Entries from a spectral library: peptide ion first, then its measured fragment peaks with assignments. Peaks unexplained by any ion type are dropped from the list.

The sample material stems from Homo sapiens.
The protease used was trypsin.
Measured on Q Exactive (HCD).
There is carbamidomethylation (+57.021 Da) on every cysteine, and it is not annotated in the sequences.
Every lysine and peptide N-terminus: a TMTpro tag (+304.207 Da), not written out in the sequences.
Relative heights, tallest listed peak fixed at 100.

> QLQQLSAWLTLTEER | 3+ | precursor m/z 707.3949
m/z 101.0714 I 35 (imm Q)
m/z 102.0555 I 6 (imm E)
m/z 112.0874 I 4 (imm R-NH3)
m/z 158.0926 I 16 (y1-NH3)
m/z 159.0778 I 3 (int. SA)
m/z 159.0918 I 65 (imm W)
m/z 175.1192 I 34 (y1)
m/z 183.1131 I 4 (int. LS-H2O)
m/z 187.1443 I 7 (int. LT-CO)
m/z 197.1285 I 8 (int. LT-H2O)
m/z 201.1233 I 4 (int. LS)
m/z 214.1553 I 4 (int. LQ-CO)
m/z 215.1393 I 11 (int. LT)
m/z 230.1292 I 3 (int. AW-CO)
m/z 231.0977 I 6 (int. TE)
m/z 242.1501 I 13 (int. LQ)
m/z 257.1245 I 4 (int. QQ)
m/z 258.1242 I 5 (int. AW)
m/z 272.1758 I 7 (int. WL-CO)
m/z 287.1354 I 7 (y2-NH3)
m/z 300.1699 I 3 (int. WL)
m/z 304.1617 I 24 (y2)
m/z 305.2146 I 9 (cleaved tag)
m/z 345.1561 I 6 (int. SAW)
m/z 383.2103 I 3 (int. WLT-H2O)
m/z 401.2180 I 3 (int. WLT)
m/z 405.2783 I 8 (a1)
m/z 433.2079 I 6 (y3)
m/z 433.2735 I 100 (b1)
m/z 517.2261 I 4 (y4-NH3)
m/z 518.3626 I 9 (a2)
m/z 529.3317 I 6 (b2-NH3)
m/z 534.2526 I 14 (y4)
m/z 546.3576 I 60 (b2)
m/z 646.4216 I 8 (a3)
m/z 647.3370 I 14 (y5)
m/z 674.4161 I 56 (b3)
m/z 730.3729 I 3 (y6-H2O)
m/z 748.3840 I 44 (y6)
m/z 774.4798 I 5 (a4)
m/z 802.4750 I 36 (b4)
m/z 861.4685 I 31 (y7)
m/z 915.5587 I 8 (b5)
m/z 984.5826 I 5 (b6-H2O)
m/z 1002.5929 I 7 (b6)
m/z 1047.5480 I 22 (y8)
m/z 1055.6188 I 6 (b7-H2O)
m/z 1073.6304 I 7 (b7)
m/z 1118.5861 I 11 (y9)
m/z 1205.6178 I 20 (y10)
m/z 1318.7012 I 5 (y11)
P(correct): 0.99

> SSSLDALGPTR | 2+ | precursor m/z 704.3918
m/z 112.0872 I 7 (imm R-NH3)
m/z 155.0814 I 7 (int. GP)
m/z 157.1085 I 2 (y1-H2O)
m/z 158.0924 I 6 (y1-NH3)
m/z 171.1126 I 3 (int. LG)
m/z 175.1189 I 27 (y1)
m/z 199.1076 I 4 (int. PT)
m/z 256.1290 I 4 (int. GPT)
m/z 259.1401 I 4 (y2-NH3)
m/z 305.2139 I 9 (cleaved tag)
m/z 356.1924 I 14 (y3-NH3)
m/z 364.2520 I 3 (a1)
m/z 373.2196 I 5 (y3)
m/z 392.2461 I 8 (b1)
m/z 403.1836 I 2 (int. SSLD)
m/z 413.2141 I 24 (y4-NH3)
m/z 430.2407 I 11 (y4)
m/z 479.2779 I 3 (b2)
m/z 526.2977 I 4 (y5-NH3)
m/z 543.3254 I 5 (y5)
m/z 548.3007 I 3 (b3-H2O)
m/z 566.3104 I 6 (b3)
m/z 597.3353 I 5 (y6-NH3)
m/z 614.3617 I 100 (y6)
m/z 651.3994 I 2 (a4)
m/z 679.3956 I 3 (b4)
m/z 695.3873 I 2 (prec-H2O^2)
m/z 712.3638 I 2 (y7-NH3)
m/z 729.3903 I 4 (y7)
m/z 794.4210 I 24 (b5)
m/z 837.4623 I 2 (a6)
m/z 842.4719 I 2 (y8)
m/z 865.4582 I 14 (b6)
m/z 929.5056 I 3 (y9)
m/z 978.5447 I 3 (b7)
m/z 1016.5359 I 5 (y10)
m/z 1035.5658 I 3 (b8)
P(correct): 0.99

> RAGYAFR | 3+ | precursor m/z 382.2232
m/z 112.0874 I 31 (imm R-NH3)
m/z 120.0812 I 100 (imm F)
m/z 136.0759 I 75 (imm Y)
m/z 157.1087 I 4 (y1-H2O)
m/z 158.0927 I 30 (y1-NH3)
m/z 175.1192 I 78 (y1)
m/z 191.1180 I 8 (int. AF-CO)
m/z 193.0974 I 15 (int. GY-CO)
m/z 219.1135 I 7 (int. AF)
m/z 221.0926 I 5 (int. GY)
m/z 231.1616 I 10 (b1^2)
m/z 258.1679 I 4 (b2-NH3^2)
m/z 292.1292 I 13 (int. AGY)
m/z 295.1914 I 4 (b3^2)
m/z 305.1608 I 19 (y2-NH3)
m/z 305.2144 I 13 (cleaved tag)
m/z 322.1876 I 12 (y2)
m/z 363.1660 I 3 (int. AGYA)
m/z 376.1978 I 7 (y3-NH3)
m/z 376.7233 I 4 (b4^2)
m/z 393.2249 I 25 (y3)
m/z 412.2419 I 7 (b5^2)
m/z 515.3271 I 9 (b2-NH3)
m/z 556.2892 I 9 (y4)
m/z 572.3486 I 13 (b3-NH3)
m/z 613.3101 I 30 (y5)
m/z 684.3473 I 50 (y6)
P(correct): 0.99

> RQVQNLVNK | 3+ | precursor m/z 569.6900
m/z 101.0714 I 40 (imm Q)
m/z 112.0873 I 14 (imm R-NH3)
m/z 231.1615 I 10 (b1^2)
m/z 286.6775 I 12 (b2-NH3^2)
m/z 295.1905 I 9 (b2^2)
m/z 305.2144 I 53 (cleaved tag)
m/z 408.7556 I 18 (b4^2)
m/z 451.3205 I 71 (y1)
m/z 457.2630 I 12 (b5-NH3^2)
m/z 461.3151 I 13 (b1)
m/z 465.7762 I 100 (b5^2)
m/z 522.3195 I 48 (b6^2)
m/z 548.3365 I 9 (y2-NH3)
m/z 565.3635 I 67 (y2)
m/z 571.8521 I 15 (b7^2)
m/z 572.3492 I 44 (b2-NH3)
m/z 628.8750 I 10 (b8^2)
m/z 664.4319 I 27 (y3)
m/z 671.4166 I 24 (b3-NH3)
m/z 799.4758 I 15 (b4-NH3)
m/z 816.5018 I 8 (b4)
m/z 902.5496 I 9 (a5)
m/z 913.5195 I 19 (b5-NH3)
m/z 930.5451 I 26 (b5)
m/z 1015.6345 I 31 (a6)
m/z 1043.6310 I 16 (b6)
m/z 1114.7069 I 28 (a7)
m/z 1142.7019 I 11 (b7)
m/z 1256.7439 I 11 (b8)
P(correct): 0.99

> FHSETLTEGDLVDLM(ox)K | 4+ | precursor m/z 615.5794
m/z 102.0553 I 9 (imm E)
m/z 110.0716 I 31 (imm H)
m/z 120.0810 I 12 (imm F)
m/z 187.1441 I 5 (int. TL-CO)
m/z 197.1284 I 4 (int. TL-H2O)
m/z 201.1233 I 29 (int. DL-CO)
m/z 203.1026 I 6 (int. ET-CO)
m/z 213.0870 I 4 (int. ET-H2O)
m/z 215.1027 I 6 (int. VD)
m/z 215.1389 I 7 (int. TL)
m/z 217.0819 I 4 (int. SE)
m/z 229.1183 I 11 (int. DL)
m/z 231.0975 I 13 (int. ET)
m/z 267.6820 I 22 (y2-CH4SO^2)
m/z 284.0876 I 7 (int. EGD-H2O)
m/z 288.1188 I 6 (int. TEG)
m/z 295.1743 I 15 (b2^2)
m/z 299.6810 I 10 (y2^2)
m/z 300.1187 I 6 (int. SET-H2O)
m/z 302.0980 I 5 (int. EGD)
m/z 305.2141 I 27 (cleaved tag)
m/z 318.1297 I 4 (int. SET)
m/z 324.2240 I 6 (y3-CH4SO^2)
m/z 328.1865 I 4 (int. DLV)
m/z 329.6851 I 11 (b3-H2O^2)
m/z 338.6903 I 18 (b3^2)
m/z 356.2234 I 6 (y3^2)
m/z 394.2066 I 15 (b4-H2O^2)
m/z 403.1457 I 13 (int. TEGD)
m/z 403.2111 I 37 (b4^2)
m/z 424.2881 I 6 (a1)
m/z 444.7304 I 90 (b5-H2O^2)
m/z 451.3198 I 100 (y1)
m/z 452.2829 I 32 (b1)
m/z 453.7355 I 63 (b5^2)
m/z 501.2725 I 23 (b6-H2O^2)
m/z 510.2778 I 17 (b6^2)
m/z 534.3572 I 48 (y2-CH4SO)
m/z 551.7961 I 55 (b7-H2O^2)
m/z 560.8015 I 15 (b7^2)
m/z 561.3470 I 8 (a2)
m/z 589.3420 I 30 (b2)
m/z 597.3185 I 4 (y8-NH3^2)
m/z 598.3557 I 34 (y2)
m/z 625.3222 I 10 (b8^2)
m/z 647.4424 I 11 (y3-CH4SO)
m/z 653.8331 I 9 (b9^2)
m/z 676.3731 I 8 (b3)
m/z 702.3414 I 14 (b10-H2O^2)
m/z 711.3470 I 55 (b10^2)
m/z 711.4371 I 6 (y3)
m/z 762.4678 I 18 (y4-CH4SO)
m/z 805.4156 I 16 (b4)
m/z 826.4661 I 8 (y4)
m/z 888.4551 I 7 (b5-H2O)
m/z 906.4650 I 11 (b5)
m/z 1001.5380 I 4 (b6-H2O)
m/z 1019.5494 I 9 (b6)
P(correct): 0.99

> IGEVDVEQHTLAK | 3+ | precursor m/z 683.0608
m/z 101.0713 I 12 (imm Q)
m/z 102.0554 I 7 (imm E)
m/z 110.0715 I 100 (imm H)
m/z 187.0714 I 4 (int. GE)
m/z 187.1078 I 4 (int. VD-CO)
m/z 211.1190 I 3 (int. HT-CO)
m/z 215.1026 I 10 (int. VD)
m/z 221.1031 I 12 (int. HT-H2O)
m/z 229.1186 I 3 (int. EV)
m/z 238.1293 I 2 (int. QH-CO)
m/z 239.1138 I 10 (int. HT)
m/z 240.0975 I 3 (int. EQ-H2O)
m/z 258.1085 I 3 (int. EQ)
m/z 266.1244 I 5 (int. QH)
m/z 286.1393 I 2 (int. GEV)
m/z 305.2139 I 17 (cleaved tag)
m/z 344.1456 I 3 (int. EVD)
m/z 390.3035 I 9 (a1)
m/z 395.1668 I 3 (int. EQH)
m/z 401.1673 I 3 (int. GEVD)
m/z 418.2983 I 25 (b1)
m/z 428.2720 I 10 (y5-H2O^2)
m/z 437.2772 I 4 (y5^2)
m/z 451.3198 I 42 (y1)
m/z 475.3206 I 7 (b2)
m/z 492.3019 I 2 (y6-H2O^2)
m/z 522.3570 I 50 (y2)
m/z 576.3686 I 7 (a3)
m/z 604.3621 I 38 (b3)
m/z 635.4408 I 36 (y3)
m/z 656.3442 I 5 (b9^2)
m/z 675.4364 I 3 (a4)
m/z 697.8655 I 6 (b10-H2O^2)
m/z 703.4305 I 18 (b4)
m/z 706.8715 I 5 (b10^2)
m/z 718.4792 I 3 (y4-H2O)
m/z 736.4880 I 34 (y4)
m/z 763.4110 I 3 (b11^2)
m/z 818.4576 I 78 (b5)
m/z 855.5342 I 4 (y5-H2O)
m/z 873.5500 I 8 (y5)
m/z 889.5362 I 4 (a6)
m/z 917.5256 I 22 (b6)
m/z 984.5789 I 2 (y6-NH3)
m/z 1018.5728 I 3 (a7)
m/z 1046.5687 I 29 (b7)
m/z 1146.6334 I 4 (a8)
m/z 1174.6261 I 19 (b8)
P(correct): 0.99